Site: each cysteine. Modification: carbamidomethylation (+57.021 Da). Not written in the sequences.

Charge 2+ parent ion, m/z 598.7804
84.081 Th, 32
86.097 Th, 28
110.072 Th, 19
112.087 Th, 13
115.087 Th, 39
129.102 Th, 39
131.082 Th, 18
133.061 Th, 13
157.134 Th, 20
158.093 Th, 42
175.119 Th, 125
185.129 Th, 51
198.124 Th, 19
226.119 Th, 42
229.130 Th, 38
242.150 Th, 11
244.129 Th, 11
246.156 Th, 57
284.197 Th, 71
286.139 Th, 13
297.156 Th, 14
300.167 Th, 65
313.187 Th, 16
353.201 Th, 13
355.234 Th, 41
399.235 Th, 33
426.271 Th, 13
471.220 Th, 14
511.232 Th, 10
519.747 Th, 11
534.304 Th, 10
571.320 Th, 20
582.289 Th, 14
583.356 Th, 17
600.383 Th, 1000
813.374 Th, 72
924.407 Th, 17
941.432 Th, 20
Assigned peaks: 175.12 [y1 +R] | 813.37 [y7] | 941.43 [y8 +Q] | 519.75 [y9++ +P] | 471.22 [b5] | 158.09 [y1-NH3] | 924.41 [y8-NH3] | 511.23 [y9-NH3++] | 131.08 [a2] | 112.09 [immonium R-NH3]
Proposed peptide: SAPQSESYATR, firm
Precursor error: -0.6 ppm
Backbone bonds with an ion: 5 of 10
Protein: Glycerol kinase (glpK, P63741)
Taxon: Staphylococcus aureus
Order not shown by the fragments: S1-A2, E6-T10

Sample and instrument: The biological material was derived from Staphylococcus aureus. The sample: strain: SA191REV (sequence type 239); material: cells; medium: LB. The proteins had been digested by trypsin. Mass spectrometer: Q Exactive HF.